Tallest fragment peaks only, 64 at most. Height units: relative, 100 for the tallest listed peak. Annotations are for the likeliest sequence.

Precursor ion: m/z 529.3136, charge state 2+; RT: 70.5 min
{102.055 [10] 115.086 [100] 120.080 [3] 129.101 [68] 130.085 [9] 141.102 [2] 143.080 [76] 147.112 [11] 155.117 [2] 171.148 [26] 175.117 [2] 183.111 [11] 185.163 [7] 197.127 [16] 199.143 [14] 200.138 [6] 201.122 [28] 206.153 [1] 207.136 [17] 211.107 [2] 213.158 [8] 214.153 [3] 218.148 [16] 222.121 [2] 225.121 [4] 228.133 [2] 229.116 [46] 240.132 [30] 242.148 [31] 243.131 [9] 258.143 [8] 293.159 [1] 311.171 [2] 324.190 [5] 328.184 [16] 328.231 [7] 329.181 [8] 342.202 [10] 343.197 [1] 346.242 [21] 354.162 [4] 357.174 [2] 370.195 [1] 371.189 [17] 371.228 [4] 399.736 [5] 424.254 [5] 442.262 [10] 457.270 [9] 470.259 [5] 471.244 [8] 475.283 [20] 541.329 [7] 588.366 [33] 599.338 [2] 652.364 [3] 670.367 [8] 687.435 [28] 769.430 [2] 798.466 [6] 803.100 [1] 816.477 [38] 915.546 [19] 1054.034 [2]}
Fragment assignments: 147.11 (y1 +K) | 218.15 (y2 +A) | 346.24 (y3 +K) | 475.28 (y4 +E) | 588.37 (y5 +L) | 687.44 (y6 +V) | 816.48 (y7 +E) | 915.55 (y8 +V) | 143.08 (b1 +(carb)-V) | 242.15 (b2 +V) | 371.19 (b3 +E) | 470.26 (b4 +V) | 129.10 (y1-H2O) | 130.09 (y1-NH3) | 200.14 (y2-H2O) | 201.12 (y2-NH3) | 328.23 (y3-H2O) | 457.27 (y4-H2O) | 798.47 (y7-H2O) | 399.74 (y7-H2O^2+) | 115.09 (a1) | 214.15 (a2) | 343.20 (a3) | 442.26 (a4) | 185.16 (internal-VL-CO) | 211.11 (internal-VE-H2O) | 213.16 (internal-VL) | 225.12 (internal-LE-H2O) | 229.12 (internal-VE) | 240.13 (internal-EK-H2O) | 243.13 (internal-LE) | 258.14 (internal-EK) | 311.17 (internal-EKA-H2O) | 324.19 (internal-EVL-H2O) | 328.18 (internal-VEV) | 329.18 (internal-EKA) | 342.20 (internal-EVL) | 371.23 (internal-LEK) | 471.24 (internal-EVLE) | 102.06 (imm. E)
Match: (carb)-VVEVLEKAK
Confidence in the match: 0.90
Not ruled out: none in contention
PTMs: carbamylation on the N-terminus; Formula: C47H84N12O15; Calculated monoisotopic mass: 1056.6179 Da; Precursor mass error: -5.0 ppm; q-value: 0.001; Taxon: Streptomyces coelicolor

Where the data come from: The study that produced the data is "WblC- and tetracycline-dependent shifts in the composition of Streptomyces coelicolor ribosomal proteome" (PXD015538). The biological source of the sample is Streptomyces coelicolor A3(2). The protein sample was treated with trypsin for digestion. Instrument: Q Exactive (fragmentation by HCD).